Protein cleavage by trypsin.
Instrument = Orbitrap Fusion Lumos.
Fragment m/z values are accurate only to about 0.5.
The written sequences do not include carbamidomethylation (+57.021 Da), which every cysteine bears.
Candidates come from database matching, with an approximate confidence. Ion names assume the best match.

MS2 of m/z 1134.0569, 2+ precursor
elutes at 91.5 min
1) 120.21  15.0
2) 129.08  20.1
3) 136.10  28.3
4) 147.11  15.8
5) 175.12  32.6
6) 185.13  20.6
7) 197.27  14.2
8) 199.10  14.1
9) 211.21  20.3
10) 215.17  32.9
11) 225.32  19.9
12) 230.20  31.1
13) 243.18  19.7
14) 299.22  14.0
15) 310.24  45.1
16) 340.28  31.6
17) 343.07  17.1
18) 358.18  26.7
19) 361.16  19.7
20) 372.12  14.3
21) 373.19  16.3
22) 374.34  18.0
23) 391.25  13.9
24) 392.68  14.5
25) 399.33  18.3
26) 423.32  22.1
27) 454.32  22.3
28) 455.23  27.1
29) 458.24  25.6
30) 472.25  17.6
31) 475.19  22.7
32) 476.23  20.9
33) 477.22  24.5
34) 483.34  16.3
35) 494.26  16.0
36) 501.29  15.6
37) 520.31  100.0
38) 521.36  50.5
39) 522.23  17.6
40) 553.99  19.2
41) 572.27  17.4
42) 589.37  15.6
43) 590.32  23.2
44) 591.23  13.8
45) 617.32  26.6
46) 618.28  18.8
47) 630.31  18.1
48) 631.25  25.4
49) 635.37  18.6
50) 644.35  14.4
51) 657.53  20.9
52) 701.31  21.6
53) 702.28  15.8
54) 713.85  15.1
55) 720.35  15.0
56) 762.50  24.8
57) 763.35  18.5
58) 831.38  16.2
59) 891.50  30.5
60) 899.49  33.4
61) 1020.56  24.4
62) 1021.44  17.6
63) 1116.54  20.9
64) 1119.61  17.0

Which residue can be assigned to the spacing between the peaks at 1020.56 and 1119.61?
It works out to 99.05, which fits valine (V) (residue mass 99.07).

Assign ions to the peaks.
147.11 → y1
310.24 → y2
423.32 → y3
520.31 → y4
762.50 → y6
891.50 → y7
1020.56 → y8
1119.61 → y9
243.18 → b2
358.18 → b3
472.25 → b4
635.37 → b5
129.08 → y1-H2O
630.31 → y5-H2O
340.28 → b3-H2O
454.32 → b4-H2O
455.23 → b4-NH3
617.32 → b5-H2O
831.38 → b7-H2O
215.17 → a2
136.10 → Imm-Y
1021.44 → y8+i

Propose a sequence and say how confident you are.
ELDNYTLADLVEENQPLYK
Posterior probability: 99%

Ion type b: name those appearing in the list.
b2, b3, b4 and b5.

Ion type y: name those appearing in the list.
y1, y2, y3, y4, y6, y7, y8 and y9.

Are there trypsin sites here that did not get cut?
The peptide contains none.

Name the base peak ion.
m/z 520.31 = y4; the last 4 residues (PLYK), charge 1+.